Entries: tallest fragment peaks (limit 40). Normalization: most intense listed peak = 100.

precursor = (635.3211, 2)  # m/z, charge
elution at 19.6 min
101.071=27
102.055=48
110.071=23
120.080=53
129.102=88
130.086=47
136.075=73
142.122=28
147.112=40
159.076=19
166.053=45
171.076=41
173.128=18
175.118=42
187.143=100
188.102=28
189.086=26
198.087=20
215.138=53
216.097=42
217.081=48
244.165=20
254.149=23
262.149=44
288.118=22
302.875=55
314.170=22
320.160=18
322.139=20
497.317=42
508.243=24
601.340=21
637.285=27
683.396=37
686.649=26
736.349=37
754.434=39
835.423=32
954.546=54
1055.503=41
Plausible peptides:
  ITGYVVEMQ[+0.9840]TK (prob. 0.90)
Modified residues: deamidation on Q9
Elemental formula: C56H92N12O19S
Precursor error: -3.6 ppm
Matched intensity: 46%
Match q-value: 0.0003
Annotated peaks:
mz,ion
187.14,a2
129.10,y1-H2O
136.08,imm. Y
215.14,b2
102.06,imm. E
130.09,y1-NH3
1055.50,y9
147.11,y1
736.35,y6
835.42,y7
637.29,y5
508.24,y4
254.15,b3-H2O
244.17,a3
322.14,internal-TGY
320.16,internal-GYV

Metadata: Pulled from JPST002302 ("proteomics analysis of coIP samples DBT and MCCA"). The sample comes from Mus musculus. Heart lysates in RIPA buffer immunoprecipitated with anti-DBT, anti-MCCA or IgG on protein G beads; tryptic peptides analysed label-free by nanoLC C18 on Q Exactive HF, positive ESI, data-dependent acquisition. Experimental condition: treatment: anti-DBT antibody pull-down. Digestion was done with trypsin. Ion dissociation was performed by HCD.